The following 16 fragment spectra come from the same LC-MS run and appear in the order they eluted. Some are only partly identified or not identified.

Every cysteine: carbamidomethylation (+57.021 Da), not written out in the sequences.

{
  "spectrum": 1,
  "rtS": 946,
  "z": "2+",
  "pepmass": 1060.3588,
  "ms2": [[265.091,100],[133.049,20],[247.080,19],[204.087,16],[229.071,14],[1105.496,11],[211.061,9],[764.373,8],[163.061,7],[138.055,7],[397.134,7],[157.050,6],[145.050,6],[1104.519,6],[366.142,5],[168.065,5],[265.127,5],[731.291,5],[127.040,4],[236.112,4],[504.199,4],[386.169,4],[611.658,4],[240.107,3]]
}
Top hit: unknown
Precursor neutral mass: 2118.703 Da

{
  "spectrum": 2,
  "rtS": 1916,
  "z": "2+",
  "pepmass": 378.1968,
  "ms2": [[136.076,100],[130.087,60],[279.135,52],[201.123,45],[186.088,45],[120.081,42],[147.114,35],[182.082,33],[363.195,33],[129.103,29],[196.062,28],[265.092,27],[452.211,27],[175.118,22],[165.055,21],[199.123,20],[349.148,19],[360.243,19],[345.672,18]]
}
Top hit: unassigned
Precursor neutral mass: 754.379 Da

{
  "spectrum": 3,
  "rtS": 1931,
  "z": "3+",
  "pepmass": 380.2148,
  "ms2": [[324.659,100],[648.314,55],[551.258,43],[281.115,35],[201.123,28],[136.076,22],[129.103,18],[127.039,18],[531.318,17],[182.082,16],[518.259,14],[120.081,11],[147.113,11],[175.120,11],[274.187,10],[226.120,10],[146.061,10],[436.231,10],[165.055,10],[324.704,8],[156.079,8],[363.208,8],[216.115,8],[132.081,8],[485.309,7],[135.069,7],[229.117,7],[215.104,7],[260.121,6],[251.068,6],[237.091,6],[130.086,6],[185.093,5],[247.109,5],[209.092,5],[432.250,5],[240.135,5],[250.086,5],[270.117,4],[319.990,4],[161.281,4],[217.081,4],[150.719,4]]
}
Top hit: unidentified
Precursor neutral mass: 1137.623 Da

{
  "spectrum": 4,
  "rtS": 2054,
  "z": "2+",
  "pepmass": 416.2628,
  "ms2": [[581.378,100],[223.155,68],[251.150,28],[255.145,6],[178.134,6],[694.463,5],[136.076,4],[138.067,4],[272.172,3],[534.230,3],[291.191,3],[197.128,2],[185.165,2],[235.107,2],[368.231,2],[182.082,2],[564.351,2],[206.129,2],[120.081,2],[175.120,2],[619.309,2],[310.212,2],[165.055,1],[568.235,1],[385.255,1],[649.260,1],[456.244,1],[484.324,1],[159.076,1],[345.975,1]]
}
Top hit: no confident match
Precursor neutral mass: 830.511 Da

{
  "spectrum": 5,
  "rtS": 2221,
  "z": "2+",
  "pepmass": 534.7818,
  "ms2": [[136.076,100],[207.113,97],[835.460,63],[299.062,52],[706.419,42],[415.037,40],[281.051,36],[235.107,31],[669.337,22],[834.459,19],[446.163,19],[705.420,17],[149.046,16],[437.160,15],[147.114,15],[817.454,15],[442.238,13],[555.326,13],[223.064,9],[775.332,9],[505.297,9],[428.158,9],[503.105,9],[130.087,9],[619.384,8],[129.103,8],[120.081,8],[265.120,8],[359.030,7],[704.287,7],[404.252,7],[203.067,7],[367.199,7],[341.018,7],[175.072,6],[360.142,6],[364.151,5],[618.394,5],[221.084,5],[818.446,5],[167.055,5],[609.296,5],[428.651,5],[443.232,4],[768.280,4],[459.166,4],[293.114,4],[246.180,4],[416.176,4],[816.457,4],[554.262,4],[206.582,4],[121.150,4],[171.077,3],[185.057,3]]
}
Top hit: SFESKETLK
Assignment confidence: 55%
Next best: none in contention
Precursor neutral mass: 1067.549 Da
Ions assigned: [(120.081, "imm. F"), (129.103, "y1-H2O"), (130.087, "y1-NH3"), (147.114, "y1"), (207.113, "a2"), (235.107, "b2"), (364.151, "b3"), (618.394, "y5"), (705.420, "y6"), (816.457, "y7-H2O"), (834.459, "y7")]

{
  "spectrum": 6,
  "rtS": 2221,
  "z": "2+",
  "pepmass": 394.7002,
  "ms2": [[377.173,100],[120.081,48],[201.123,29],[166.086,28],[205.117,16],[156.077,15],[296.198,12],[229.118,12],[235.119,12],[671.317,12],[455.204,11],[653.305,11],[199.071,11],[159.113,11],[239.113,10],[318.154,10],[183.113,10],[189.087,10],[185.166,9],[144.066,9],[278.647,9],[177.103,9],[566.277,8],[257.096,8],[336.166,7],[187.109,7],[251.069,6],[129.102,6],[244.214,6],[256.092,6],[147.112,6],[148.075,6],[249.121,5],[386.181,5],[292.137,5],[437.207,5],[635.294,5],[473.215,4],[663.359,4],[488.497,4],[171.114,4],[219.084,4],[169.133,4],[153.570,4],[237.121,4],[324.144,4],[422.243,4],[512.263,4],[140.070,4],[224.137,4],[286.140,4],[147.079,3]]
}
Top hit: TPHTFSV
Assignment confidence: 45%
Next best: none in contention
Precursor neutral mass: 787.386 Da
Ions assigned: [(120.081, "imm. F"), (171.114, "a2"), (187.109, "y2-H2O"), (205.117, "y2"), (318.154, "b3-H2O"), (336.166, "b3"), (386.181, "p-NH3++"), (437.207, "b4"), (473.215, "internal HTFS"), (566.277, "b5-H2O"), (653.305, "b6-H2O"), (671.317, "b6")]

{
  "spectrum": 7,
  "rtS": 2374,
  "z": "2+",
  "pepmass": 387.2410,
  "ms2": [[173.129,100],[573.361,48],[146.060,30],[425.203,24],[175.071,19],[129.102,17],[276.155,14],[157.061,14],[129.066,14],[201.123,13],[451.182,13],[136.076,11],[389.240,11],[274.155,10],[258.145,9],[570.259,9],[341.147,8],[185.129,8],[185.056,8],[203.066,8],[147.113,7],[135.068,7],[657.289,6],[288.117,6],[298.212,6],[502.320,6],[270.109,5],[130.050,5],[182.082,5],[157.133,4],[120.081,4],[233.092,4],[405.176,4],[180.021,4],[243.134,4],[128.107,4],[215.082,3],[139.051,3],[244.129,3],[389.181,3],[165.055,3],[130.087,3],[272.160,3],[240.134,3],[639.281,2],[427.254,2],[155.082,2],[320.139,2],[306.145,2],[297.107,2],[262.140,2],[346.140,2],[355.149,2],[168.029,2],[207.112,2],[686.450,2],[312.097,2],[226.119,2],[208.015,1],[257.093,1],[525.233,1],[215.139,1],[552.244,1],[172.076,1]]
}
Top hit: SIALIEK
Assignment confidence: 95%
Next best: none in contention
Mods: none; Precursor neutral mass: 772.467 Da
Ions assigned: [(129.102, "y1-H2O"), (130.087, "y1-NH3"), (147.113, "y1"), (157.133, "internal IA-CO"), (173.129, "a2"), (185.129, "internal IA"), (201.123, "b2"), (215.139, "internal IE-CO"), (243.134, "internal IE"), (258.145, "y2-H2O"), (272.160, "b3"), (276.155, "y2"), (298.212, "internal IAL"), (389.240, "y3"), (427.254, "internal ALIE"), (502.320, "y4"), (573.361, "y5"), (686.450, "y6")]

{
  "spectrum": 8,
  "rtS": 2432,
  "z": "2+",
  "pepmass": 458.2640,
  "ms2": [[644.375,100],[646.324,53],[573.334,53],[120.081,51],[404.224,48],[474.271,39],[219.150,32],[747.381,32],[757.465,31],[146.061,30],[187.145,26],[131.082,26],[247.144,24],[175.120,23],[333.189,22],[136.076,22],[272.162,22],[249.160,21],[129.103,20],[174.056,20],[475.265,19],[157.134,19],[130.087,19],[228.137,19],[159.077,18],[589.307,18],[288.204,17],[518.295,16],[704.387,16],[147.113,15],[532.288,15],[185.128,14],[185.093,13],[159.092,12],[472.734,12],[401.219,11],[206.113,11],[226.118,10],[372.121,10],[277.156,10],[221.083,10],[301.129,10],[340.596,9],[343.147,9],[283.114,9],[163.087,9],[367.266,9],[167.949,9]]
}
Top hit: SAIAVGELR
Assignment confidence: 90%
Next best: none in contention
Mods: none; Source protein: DNA, SC009 (AO090009000539, Q2UTY5); Precursor neutral mass: 914.513 Da
Ions assigned: [(131.082, "a2"), (159.077, "b2"), (175.120, "y1"), (228.137, "internal AVG"), (272.162, "b3"), (288.204, "y2"), (474.271, "y4"), (573.334, "y5"), (644.375, "y6"), (757.465, "y7")]

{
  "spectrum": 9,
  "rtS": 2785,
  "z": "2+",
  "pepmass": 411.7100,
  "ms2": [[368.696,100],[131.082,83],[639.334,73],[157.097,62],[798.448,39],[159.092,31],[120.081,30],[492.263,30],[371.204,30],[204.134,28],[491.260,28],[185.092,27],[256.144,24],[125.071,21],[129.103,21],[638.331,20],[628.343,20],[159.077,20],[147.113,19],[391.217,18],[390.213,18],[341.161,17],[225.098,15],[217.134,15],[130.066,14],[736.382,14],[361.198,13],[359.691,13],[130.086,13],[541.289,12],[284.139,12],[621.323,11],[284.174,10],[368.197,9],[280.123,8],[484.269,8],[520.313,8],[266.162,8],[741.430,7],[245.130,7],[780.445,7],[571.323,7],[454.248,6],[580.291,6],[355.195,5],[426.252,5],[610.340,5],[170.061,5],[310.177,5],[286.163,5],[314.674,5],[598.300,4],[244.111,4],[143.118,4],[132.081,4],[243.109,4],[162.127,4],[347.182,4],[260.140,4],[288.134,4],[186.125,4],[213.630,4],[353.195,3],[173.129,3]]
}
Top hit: SPFTWGK
Assignment confidence: 95%
Next best: none in contention
Mods: none; Source protein: Probable beta-glucosidase A (bglA, Q2UUD6); Precursor neutral mass: 821.405 Da
Ions assigned: [(120.081, "imm. F"), (129.103, "y1-H2O"), (130.086, "y1-NH3"), (147.113, "y1"), (157.097, "a2"), (159.092, "imm. W"), (185.092, "b2"), (186.125, "y2-H2O"), (204.134, "y2"), (368.197, "y6++"), (390.213, "y3"), (491.260, "y4"), (638.331, "y5")]

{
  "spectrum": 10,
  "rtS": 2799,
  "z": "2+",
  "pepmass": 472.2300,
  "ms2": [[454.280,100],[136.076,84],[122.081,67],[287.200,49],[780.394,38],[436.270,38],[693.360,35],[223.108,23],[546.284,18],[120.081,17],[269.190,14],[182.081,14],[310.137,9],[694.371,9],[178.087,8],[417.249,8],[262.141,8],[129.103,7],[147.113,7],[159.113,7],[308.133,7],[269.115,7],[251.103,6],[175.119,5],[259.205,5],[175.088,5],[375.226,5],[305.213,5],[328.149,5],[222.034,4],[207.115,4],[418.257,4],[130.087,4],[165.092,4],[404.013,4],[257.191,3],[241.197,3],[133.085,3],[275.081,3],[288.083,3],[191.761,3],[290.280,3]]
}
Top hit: YSFEELR
Assignment confidence: 85%
Next best: none in contention
Mods: none; Source protein: DNA, SC003 (AO090003001114, Q2UJQ9); Precursor neutral mass: 942.445 Da
Ions assigned: [(120.081, "imm. F"), (136.076, "imm. Y"), (175.119, "y1"), (223.108, "a2"), (251.103, "b2"), (417.249, "y3"), (546.284, "y4"), (693.360, "y5"), (780.394, "y6")]

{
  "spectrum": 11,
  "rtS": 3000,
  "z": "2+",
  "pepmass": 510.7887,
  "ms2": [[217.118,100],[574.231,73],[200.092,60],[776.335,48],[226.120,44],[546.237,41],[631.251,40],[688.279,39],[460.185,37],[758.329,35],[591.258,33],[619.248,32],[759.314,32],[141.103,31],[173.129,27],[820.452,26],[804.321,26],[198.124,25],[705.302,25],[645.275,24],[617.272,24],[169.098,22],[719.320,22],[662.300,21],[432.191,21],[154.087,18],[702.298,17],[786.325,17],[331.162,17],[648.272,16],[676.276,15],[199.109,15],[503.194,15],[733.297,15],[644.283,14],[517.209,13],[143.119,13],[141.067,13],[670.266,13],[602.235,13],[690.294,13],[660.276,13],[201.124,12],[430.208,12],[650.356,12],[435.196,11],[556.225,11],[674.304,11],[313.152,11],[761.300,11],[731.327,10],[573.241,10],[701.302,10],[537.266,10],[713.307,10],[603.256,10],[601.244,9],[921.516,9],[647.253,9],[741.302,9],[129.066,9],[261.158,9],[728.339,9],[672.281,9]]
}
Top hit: VTGILFENK
Assignment confidence: 60%
Next best: none in contention
Precursor neutral mass: 1019.563 Da
Ions assigned: [(173.129, "a2"), (201.124, "b2"), (261.158, "y2"), (537.266, "y4"), (650.356, "y5"), (820.452, "y7"), (921.516, "y8")]

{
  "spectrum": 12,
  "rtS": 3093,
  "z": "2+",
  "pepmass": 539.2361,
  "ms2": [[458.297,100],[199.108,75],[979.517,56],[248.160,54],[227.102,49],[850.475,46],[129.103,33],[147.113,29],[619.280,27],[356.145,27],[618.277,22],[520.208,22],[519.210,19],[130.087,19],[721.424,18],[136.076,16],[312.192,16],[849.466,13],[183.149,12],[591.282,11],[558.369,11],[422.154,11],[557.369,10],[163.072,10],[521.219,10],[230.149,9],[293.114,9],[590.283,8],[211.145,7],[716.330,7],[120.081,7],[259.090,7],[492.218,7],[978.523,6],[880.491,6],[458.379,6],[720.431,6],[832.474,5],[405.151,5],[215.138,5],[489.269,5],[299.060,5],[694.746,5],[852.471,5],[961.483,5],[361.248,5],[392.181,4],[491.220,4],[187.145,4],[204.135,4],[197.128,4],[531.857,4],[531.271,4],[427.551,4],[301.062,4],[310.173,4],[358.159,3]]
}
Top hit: unknown
Precursor neutral mass: 1076.458 Da

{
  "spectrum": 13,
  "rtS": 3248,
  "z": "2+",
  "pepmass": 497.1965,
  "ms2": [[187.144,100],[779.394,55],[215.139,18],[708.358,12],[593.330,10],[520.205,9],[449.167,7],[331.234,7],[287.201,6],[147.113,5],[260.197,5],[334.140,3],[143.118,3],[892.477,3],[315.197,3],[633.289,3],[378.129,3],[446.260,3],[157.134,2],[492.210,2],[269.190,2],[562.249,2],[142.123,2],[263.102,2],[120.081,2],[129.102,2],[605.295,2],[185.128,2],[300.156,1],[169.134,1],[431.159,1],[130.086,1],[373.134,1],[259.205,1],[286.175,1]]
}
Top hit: not identified
Precursor neutral mass: 992.378 Da
Some peaks fit a peptide that may have been co-isolated: TLADFDALK (2+), giving y1 147.113, b2 215.139, y2 260.197, b3 286.175, y3 331.234, y4 446.260, y5 593.330, y6 708.358, y7 779.394, y8 892.477

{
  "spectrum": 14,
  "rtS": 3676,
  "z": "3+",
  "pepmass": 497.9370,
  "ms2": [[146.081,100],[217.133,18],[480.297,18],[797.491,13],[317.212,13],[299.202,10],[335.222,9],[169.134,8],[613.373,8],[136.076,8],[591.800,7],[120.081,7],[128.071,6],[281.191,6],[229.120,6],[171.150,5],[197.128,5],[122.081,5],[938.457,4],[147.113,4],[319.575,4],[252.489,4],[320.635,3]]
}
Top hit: not identified
Precursor neutral mass: 1490.789 Da

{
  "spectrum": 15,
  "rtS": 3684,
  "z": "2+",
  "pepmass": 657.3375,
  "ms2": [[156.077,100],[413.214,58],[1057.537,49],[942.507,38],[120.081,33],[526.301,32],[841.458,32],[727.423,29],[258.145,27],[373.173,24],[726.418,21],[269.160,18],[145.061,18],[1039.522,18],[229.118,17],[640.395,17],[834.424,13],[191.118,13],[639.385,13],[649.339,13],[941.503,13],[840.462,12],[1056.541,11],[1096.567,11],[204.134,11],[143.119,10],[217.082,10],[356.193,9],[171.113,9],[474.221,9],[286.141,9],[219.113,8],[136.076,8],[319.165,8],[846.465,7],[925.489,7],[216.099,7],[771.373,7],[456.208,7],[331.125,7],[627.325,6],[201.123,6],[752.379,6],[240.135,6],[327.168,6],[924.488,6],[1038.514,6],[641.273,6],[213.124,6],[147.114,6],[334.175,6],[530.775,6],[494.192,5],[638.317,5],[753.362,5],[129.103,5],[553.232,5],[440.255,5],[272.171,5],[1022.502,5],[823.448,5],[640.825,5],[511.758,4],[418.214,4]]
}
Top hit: no reliable match
Precursor neutral mass: 1312.660 Da

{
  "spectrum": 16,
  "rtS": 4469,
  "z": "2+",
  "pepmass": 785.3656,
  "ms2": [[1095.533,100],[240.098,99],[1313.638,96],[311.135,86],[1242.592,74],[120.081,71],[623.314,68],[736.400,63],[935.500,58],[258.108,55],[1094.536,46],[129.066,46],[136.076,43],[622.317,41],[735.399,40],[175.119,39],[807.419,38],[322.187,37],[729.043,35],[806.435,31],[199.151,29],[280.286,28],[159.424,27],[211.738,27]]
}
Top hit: EQAFCQAINWFR
Assignment confidence: 99%
Next best: none in contention
Mods: only the fixed ones; Source protein: DNA, SC003 (AO090003000393, Q2ULI9); Precursor neutral mass: 1568.717 Da
Ions assigned: [(120.081, "imm. F"), (175.119, "y1"), (240.098, "b2-H2O"), (258.108, "b2"), (311.135, "b3-H2O"), (322.187, "y2"), (622.317, "y4"), (735.399, "y5"), (806.435, "y6"), (1094.536, "y8")]

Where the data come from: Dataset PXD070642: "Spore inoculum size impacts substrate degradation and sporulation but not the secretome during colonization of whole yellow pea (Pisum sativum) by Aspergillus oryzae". Organisms in this study: Lathyrus oleraceus and Aspergillus oryzae RIB40. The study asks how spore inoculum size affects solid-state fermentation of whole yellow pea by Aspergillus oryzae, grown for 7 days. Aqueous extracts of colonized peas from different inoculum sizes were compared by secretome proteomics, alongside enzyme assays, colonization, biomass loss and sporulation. Recorded for this sample: material: aqueous extract of colonized pea; time: 7 days; medium: whole yellow pea (solid-state fermentation). For digestion, trypsin was used. The peptides were measured on Orbitrap Exploris 480.